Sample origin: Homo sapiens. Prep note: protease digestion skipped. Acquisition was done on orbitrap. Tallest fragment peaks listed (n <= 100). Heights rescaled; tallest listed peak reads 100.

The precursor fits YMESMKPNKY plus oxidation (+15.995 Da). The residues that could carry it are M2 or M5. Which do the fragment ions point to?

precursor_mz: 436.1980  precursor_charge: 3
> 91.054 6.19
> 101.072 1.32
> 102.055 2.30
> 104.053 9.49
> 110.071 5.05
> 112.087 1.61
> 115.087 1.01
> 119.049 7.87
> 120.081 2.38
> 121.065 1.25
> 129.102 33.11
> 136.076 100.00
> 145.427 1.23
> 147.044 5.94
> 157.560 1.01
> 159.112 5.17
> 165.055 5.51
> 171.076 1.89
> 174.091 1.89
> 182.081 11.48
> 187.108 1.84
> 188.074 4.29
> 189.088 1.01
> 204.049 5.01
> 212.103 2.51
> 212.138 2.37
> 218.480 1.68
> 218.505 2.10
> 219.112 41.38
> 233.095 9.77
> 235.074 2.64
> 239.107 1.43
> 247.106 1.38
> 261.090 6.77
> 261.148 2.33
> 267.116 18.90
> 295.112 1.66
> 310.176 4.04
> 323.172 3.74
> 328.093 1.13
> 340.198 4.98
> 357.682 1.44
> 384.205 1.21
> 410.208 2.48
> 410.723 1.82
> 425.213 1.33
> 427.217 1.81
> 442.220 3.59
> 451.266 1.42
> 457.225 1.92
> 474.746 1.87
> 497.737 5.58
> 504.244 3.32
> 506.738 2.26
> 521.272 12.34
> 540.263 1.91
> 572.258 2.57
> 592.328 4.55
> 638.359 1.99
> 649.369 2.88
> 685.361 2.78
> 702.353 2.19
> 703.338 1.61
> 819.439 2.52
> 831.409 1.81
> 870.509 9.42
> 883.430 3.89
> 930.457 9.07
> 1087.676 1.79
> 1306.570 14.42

So it is M5: YMESM[+15.9949]KPNKY. Putting the modification on M5 matches y7²⁺ at 442.220, y8²⁺ at 506.738 and y7 at 883.430; putting it on M2 does not.

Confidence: secure, 99%
Labelled peaks: imm. E (102.055), imm. M (104.053), imm. Y (136.076), y1 (182.081), internal-PN (212.103), internal-ME-CO (233.095), internal-SM[+15.9949] (235.074), internal-ME (261.090), a2 (267.116), b2 (295.112), y2 (310.176), internal-KPN (340.198), y7²⁺ (442.220), y8-CH4SO²⁺ (474.746), y8-H2O²⁺ (497.737), y4-NH3 (504.244), y8²⁺ (506.738), y4 (521.272), y9-CH4SO²⁺ (540.263), y9²⁺ (572.258), y5 (649.369), y7-CH4SO (819.439), y7 (883.430)